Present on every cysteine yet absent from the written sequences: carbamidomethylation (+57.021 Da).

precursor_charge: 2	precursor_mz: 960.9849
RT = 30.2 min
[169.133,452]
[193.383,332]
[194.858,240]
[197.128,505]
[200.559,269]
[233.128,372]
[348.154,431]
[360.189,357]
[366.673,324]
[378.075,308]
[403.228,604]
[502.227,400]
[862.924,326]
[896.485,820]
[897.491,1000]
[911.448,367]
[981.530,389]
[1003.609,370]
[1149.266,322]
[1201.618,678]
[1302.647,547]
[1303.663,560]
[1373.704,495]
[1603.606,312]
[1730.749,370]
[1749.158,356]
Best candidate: VPYSTATGYTSKYVNAAK
Confidence: fairly confident
Theoretical neutral mass: 1919.9629 Da
Backbone bonds with an ion: 8 of 17
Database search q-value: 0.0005
Protein's organism: Flavobacterium johnsoniae
Fragment matches:
y4+	403.228
y9+	981.530
y11+	1201.618
y12+	1302.647
y13+	1373.704
y16++	862.924
y17++	911.448
b2+	197.128
b3+	360.189
a2+	169.133
int. PYS	348.154

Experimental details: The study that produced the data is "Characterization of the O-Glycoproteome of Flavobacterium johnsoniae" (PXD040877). Species: Flavobacterium johnsoniae UW101. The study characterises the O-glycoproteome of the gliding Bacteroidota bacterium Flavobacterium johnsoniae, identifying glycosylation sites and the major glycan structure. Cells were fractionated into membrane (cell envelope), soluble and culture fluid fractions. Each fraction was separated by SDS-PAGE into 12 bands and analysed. Proteolysis: trypsin. The mass spectrometer was Orbitrap Fusion Lumos.